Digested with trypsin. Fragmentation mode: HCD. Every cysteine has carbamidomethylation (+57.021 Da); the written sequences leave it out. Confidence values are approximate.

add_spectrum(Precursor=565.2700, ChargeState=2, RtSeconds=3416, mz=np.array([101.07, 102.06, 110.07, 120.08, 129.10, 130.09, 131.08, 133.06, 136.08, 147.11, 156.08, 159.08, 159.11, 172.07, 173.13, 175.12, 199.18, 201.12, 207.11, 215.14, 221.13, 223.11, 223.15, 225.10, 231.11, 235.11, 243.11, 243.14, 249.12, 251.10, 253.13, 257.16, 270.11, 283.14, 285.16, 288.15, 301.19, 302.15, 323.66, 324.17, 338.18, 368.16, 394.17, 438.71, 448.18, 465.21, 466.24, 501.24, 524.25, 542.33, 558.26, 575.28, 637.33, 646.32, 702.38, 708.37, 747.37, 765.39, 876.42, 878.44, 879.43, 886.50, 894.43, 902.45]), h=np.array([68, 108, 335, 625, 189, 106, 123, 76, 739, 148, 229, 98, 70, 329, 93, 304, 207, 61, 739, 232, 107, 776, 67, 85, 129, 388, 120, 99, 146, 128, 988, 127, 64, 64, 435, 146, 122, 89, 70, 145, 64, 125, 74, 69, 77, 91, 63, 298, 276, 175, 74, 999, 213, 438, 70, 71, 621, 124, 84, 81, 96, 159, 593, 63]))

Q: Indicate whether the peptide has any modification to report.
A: No, none.

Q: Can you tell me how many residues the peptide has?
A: Its length is 11 residues.

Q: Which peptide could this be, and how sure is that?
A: SYNGAIGVDPH
Posterior probability: 98%

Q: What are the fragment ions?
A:
y2+	253.13
a2+	223.11
Y immonium	136.08
H immonium	110.07
y5+	524.25
y1+	156.08
y6+	637.33
b2+	251.10
y3+	368.16
y8+	765.39
int NGA	243.11
y9+	879.43
y7+	708.37

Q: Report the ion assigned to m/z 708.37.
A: m/z 708.37 is due to y7+, that is, the last 7 residues (AIGVDPH), charge 1+.

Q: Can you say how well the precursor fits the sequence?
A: A theoretical m/z of 565.2673 puts the error at +4.8 ppm.